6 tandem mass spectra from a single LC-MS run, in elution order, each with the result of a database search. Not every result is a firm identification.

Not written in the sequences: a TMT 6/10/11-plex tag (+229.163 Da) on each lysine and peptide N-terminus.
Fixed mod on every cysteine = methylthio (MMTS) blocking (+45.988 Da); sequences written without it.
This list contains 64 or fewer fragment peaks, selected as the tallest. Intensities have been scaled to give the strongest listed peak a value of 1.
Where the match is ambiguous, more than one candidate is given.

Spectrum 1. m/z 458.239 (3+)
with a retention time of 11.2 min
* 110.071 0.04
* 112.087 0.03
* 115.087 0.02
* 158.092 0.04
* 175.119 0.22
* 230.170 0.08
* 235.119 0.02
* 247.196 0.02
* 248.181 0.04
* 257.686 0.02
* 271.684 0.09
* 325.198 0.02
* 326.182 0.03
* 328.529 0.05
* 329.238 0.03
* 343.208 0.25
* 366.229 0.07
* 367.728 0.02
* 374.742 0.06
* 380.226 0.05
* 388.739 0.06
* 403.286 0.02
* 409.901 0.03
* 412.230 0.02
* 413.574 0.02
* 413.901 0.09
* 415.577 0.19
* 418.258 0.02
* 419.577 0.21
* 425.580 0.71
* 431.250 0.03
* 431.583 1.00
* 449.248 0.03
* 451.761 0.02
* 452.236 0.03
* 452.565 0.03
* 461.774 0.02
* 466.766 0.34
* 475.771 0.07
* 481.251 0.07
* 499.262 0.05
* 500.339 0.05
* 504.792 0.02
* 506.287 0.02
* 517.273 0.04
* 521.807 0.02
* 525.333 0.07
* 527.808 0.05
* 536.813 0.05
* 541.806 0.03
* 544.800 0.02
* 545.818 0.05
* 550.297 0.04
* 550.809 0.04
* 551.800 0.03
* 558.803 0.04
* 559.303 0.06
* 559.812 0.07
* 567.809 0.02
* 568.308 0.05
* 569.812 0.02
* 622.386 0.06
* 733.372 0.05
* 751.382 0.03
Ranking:
1) VGRPHSS(ph)PAR	0.95
Formula: C52[13C]4H95N19[15N]O18P | Protein's organism: Mus musculus
Explained peaks:
y(1) +R 175.12
y(3) +PA 343.21
b(1) +V 329.24
b(3) 2+ +GR 271.68
b(5) 2+ +PH 388.74
y(1)-NH3 158.09
y(3)-H2O 325.20
y(3)-NH3 326.18
y(4)-H3PO4 412.23
y(5)-H3PO4 499.26
y(7)-H3PO4 733.37
b(3)-NH3 525.33
b(4)-NH3 622.39
b(5)-NH3 2+ 380.23
b(7)-H3PO4 2+ 466.77
b(9)-H3PO4 2+ 550.81
precursor-H3PO4 3+ 425.58
precursor-H2O 3+ 452.24
precursor-NH3 3+ 452.57
int(PH) 235.12
immonium H 110.07
immonium R-NH3 112.09
tag ion 230.17

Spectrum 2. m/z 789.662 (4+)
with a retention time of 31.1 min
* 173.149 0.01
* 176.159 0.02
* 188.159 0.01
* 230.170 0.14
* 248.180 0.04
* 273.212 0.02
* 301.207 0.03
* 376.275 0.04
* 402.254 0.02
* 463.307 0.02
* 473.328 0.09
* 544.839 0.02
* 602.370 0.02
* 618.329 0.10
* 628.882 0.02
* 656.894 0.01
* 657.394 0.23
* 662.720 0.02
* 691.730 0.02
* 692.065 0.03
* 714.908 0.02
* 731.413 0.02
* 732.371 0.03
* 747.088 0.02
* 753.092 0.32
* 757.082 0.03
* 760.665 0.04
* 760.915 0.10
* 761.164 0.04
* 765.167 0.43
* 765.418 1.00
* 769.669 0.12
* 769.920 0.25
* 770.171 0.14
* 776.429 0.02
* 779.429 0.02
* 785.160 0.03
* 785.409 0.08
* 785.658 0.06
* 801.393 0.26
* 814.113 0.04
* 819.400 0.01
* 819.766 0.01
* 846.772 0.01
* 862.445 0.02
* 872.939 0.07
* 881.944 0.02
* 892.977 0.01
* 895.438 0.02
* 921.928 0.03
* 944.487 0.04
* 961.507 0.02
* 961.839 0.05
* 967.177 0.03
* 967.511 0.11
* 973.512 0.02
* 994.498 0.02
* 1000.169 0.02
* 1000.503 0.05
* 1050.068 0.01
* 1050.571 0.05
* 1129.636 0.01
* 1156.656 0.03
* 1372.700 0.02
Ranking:
1) ATTDNSPS(ph)SKAEDGPAKEEPK	0.35
2) ATTDNS(ph)PSSKAEDGPAKEEPK	0.35
3) ATTDNSPSS(ph)KAEDGPAKEEPK	0.30
Protein's organism: Mus musculus
Explained peaks, assuming the first:
y(1) +K 376.28
y(2) +P 473.33
y(3) +E 602.37
y(4) +E 731.41
y(5) 2+ +K 544.84
y(7) 2+ +PA 628.88
y(8) 2+ +G 657.39
y(9) 2+ +D 714.91
y(10) 2+ +E 779.43
y(12) 3+ +KA 662.72
y(13) 3+ +S 691.73
y(17) 3+ 846.77
b(1) +A 301.21
b(2) +T 402.25
b(4) +TD 618.33
b(5) +N 732.37
b(6) +S 819.40
b(13) 2+ 921.93
b(6)-H2O 801.39
b(13)-H3PO4 2+ 872.94
a(1) 273.21
precursor-H3PO4 4+ 765.17
precursor-H2O 4+ 785.16
precursor-NH3 4+ 785.41
tag ion 230.17
y(13) 3+ isotope 692.07
precursor-H3PO4 4+ isotope 765.42
precursor-NH3 4+ isotope 785.66

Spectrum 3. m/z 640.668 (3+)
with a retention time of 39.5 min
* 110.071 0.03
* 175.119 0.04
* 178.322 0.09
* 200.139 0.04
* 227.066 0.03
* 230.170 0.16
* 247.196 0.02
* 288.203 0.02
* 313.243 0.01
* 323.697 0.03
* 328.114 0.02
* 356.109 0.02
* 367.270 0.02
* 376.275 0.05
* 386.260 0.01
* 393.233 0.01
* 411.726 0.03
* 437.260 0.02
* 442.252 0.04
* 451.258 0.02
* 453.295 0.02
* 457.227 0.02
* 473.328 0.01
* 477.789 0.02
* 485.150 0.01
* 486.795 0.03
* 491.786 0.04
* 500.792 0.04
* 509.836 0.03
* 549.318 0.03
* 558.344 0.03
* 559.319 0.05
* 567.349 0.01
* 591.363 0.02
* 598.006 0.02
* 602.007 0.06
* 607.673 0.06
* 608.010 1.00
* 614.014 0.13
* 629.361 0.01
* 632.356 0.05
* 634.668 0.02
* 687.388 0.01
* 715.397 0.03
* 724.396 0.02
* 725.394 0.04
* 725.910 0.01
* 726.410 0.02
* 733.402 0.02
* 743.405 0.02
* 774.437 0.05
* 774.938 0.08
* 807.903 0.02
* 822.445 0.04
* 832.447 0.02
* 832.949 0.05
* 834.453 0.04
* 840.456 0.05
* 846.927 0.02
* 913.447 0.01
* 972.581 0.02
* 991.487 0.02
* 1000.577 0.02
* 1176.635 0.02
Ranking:
1) YPRPASVPPS(ph)PSLSR	0.95
Formula: C80[13C]4H136N22[15N]O26P | Protein's organism: Mus musculus
Explained peaks:
y(1) +R 175.12
y(5) 559.32
b(1) +Y 393.23
b(3) 2+ +PR 323.70
b(6) 2+ +PAS 451.26
b(7) +V 1000.58
b(7) 2+ 500.79
b(8) 2+ +P 549.32
y(7)-H3PO4 725.39
y(8)-H3PO4 822.45
y(8)-H3PO4 2+ 411.73
y(12)-H3PO4 1176.64
y(14)-H3PO4 2+ 715.40
b(3)-NH3 629.36
b(4)-NH3 726.41
b(6)-H2O 2+ 442.25
b(7)-H2O 2+ 491.79
b(10)-H3PO4 2+ 632.36
b(12)-H3PO4 2+ 724.40
a(7) 972.58
precursor-H3PO4 3+ 608.01
precursor-H2O 3+ 634.67
tag ion 230.17

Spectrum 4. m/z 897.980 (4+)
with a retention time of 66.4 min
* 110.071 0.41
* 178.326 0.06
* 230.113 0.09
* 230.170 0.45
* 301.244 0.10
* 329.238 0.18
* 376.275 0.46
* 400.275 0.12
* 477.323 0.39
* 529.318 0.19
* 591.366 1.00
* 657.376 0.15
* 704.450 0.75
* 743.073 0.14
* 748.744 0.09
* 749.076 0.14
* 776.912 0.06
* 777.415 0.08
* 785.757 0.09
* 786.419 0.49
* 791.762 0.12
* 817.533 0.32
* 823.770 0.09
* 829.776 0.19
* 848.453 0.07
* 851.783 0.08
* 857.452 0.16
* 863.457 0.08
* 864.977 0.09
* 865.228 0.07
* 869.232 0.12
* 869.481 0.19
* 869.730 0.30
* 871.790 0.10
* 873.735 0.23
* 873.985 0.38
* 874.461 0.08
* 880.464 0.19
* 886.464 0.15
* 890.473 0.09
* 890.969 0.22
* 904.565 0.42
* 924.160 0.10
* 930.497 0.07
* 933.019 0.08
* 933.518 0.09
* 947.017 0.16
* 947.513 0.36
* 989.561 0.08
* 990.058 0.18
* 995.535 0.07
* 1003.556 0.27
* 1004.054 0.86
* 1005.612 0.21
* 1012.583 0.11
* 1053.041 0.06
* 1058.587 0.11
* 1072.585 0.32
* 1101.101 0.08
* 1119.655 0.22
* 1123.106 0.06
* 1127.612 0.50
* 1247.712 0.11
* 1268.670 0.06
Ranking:
1) VAEQELLDAS(ph)ERVQLLHTQNTSLINTK	0.99
Formula: C146[13C]8H261N40[15N]2O53P | Protein's organism: Mus musculus
Explained peaks:
y(1) +K 376.28
y(2) +T 477.32
y(3) +N 591.37
y(4) +I 704.45
y(5) +L 817.53
y(6) +S 904.57
y(7) +T 1005.61
y(8) +N 1119.66
y(9) +Q 1247.71
b(1) +V 329.24
b(2) +A 400.28
b(3) +E 529.32
b(4) +Q 657.38
b(5) +E 786.42
b(7) +LL 1012.58
b(8) +D 1127.61
b(12)-H3PO4 2+ 776.91
b(14)-H3PO4 2+ 890.47
b(15)-H3PO4 2+ 947.02
b(16)-H3PO4 2+ 1003.56
a(1) 301.24
int(TQ) 230.11
immonium H 110.07
tag ion 230.17
b(12)-H3PO4 2+ isotope 777.42
b(15)-H3PO4 2+ isotope 947.51

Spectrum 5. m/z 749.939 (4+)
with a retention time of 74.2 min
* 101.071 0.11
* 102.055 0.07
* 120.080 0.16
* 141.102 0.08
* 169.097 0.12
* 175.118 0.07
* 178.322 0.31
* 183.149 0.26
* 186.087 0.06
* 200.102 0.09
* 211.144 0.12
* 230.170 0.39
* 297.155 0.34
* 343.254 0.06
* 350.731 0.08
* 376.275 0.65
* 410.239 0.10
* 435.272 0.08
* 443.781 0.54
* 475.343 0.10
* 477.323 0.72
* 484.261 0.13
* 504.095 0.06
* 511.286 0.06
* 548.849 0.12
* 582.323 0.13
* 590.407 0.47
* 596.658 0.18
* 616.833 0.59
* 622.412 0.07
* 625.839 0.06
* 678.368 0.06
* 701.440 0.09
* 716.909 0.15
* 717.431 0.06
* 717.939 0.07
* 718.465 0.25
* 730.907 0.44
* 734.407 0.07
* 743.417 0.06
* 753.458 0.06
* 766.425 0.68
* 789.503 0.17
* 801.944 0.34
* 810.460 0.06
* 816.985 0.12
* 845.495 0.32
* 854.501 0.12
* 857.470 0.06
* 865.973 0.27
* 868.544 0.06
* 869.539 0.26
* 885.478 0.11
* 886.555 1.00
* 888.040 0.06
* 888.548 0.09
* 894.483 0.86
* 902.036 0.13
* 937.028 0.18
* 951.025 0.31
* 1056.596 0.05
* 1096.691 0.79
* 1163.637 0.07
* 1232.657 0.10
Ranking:
1) LS(ph)LTRSPVSPLAAQGIPLPAQLTK	0.50
2) LSLTRS(ph)PVSPLAAQGIPLPAQLTK	0.35
3) LSLT(ph)RSPVSPLAAQGIPLPAQLTK	0.15
Protein's organism: Mus musculus
Explained peaks, assuming the first:
y(1) +K 376.28
y(2) +T 477.32
y(3) +L 590.41
y(4) +Q 718.47
y(5) +A 789.50
y(6) +P 886.56
y(6) 2+ 443.78
y(8) +PL 1096.69
y(8) 2+ 548.85
b(1) +L 343.25
b(6) 2+ 484.26
b(8) +PV 1163.64
b(8) 2+ 582.32
b(9) 2+ +S 625.84
b(11) 2+ +PL 730.91
b(12) 2+ +A 766.43
b(13) 2+ +A 801.94
b(14) 2+ +Q 865.97
b(15) 2+ +G 894.48
b(16) 2+ +I 951.03
y(4)-NH3 701.44
y(4)-H2O 2+ 350.73
y(6)-H2O 868.54
b(6)-H3PO4 869.54
b(6)-H3PO4 2+ 435.27
b(9)-H2O 1232.66
b(9)-H2O 2+ 616.83
b(12)-H3PO4 2+ 717.43
b(14)-H3PO4 2+ 816.99
b(15)-H3PO4 2+ 845.50
b(15)-H2O 2+ 885.48
b(16)-H3PO4 2+ 902.04
int(PA-CO) 141.10
int(PA) 169.10
int(PL-CO) 183.15
int(QG) 186.09
int(AQ) 200.10
int(PL) 211.14
int(PAQ) 297.16
int(LPAQ) 410.24
int(PAQLT) 511.29
immonium Q 101.07
tag ion 230.17
b(12)-H3PO4 2+ isotope 717.94

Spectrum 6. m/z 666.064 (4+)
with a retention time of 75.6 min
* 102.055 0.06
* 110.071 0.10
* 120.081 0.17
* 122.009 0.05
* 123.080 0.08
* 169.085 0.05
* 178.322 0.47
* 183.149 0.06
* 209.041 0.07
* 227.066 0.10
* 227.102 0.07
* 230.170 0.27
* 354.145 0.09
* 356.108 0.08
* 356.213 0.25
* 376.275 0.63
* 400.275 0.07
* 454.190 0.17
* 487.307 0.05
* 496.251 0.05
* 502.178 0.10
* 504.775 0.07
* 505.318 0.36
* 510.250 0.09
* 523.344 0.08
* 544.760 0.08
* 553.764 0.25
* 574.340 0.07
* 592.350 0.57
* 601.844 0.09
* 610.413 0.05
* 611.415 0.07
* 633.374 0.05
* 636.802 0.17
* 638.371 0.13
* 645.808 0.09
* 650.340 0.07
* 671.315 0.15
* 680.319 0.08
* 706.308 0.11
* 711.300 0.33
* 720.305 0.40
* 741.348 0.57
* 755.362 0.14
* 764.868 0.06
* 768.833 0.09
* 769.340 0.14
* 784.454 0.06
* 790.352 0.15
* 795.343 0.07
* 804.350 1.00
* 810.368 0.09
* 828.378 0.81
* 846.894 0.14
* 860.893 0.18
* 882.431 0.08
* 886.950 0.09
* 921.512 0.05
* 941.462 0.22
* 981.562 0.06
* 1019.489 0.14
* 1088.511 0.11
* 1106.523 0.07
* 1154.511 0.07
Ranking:
1) GS(ph)PAFLHSPSCPAIISCSEK	0.99
Formula: C106[13C]8H184N25[15N]2O35PS4 | Protein's organism: Mus musculus
Explained peaks:
y(1) +K 376.28
y(2) +E 505.32
y(3) +S 592.35
y(4) +C 741.35
y(5) +S 828.38
y(6) +I 941.46
b(2) +GS(ph) 454.19
b(5) +PAF 769.34
b(6) +L 882.43
b(7) +H 1019.49
b(7) 2+ 510.25
b(8) +S 1106.52
b(8) 2+ 553.76
b(10) 2+ +PS 645.81
b(11) 2+ +C 720.31
b(12) 2+ +P 768.83
b(13) 2+ +A 804.35
b(14) 2+ +I 860.89
y(2)-H2O 487.31
y(3)-H2O 574.34
y(5)-H2O 810.37
b(2)-H3PO4 356.21
b(6)-H3PO4 784.45
b(7)-H3PO4 921.51
b(8)-H2O 1088.51
b(8)-H3PO4 2+ 504.78
b(8)-H2O 2+ 544.76
b(10)-H2O 2+ 636.80
b(11)-H3PO4 2+ 671.32
b(11)-H2O 2+ 711.30
b(13)-H3PO4 2+ 755.36
b(13)-H2O 2+ 795.34
int(PSCPA) 502.18
immonium E 102.06
immonium H 110.07
immonium F 120.08
tag ion 230.17

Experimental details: Sample from Mus musculus. Recorded for this sample: strain: C57BL/6J; material: quadriceps muscle; extract: TiO2 phosphopeptide enrichment (acetyl-lysine flow-through); sex: female; mixed groups: young, aged, aged + Corylin, pooled reference. The protein sample was treated with trypsin for digestion. Source instrument: Orbitrap Fusion Lumos.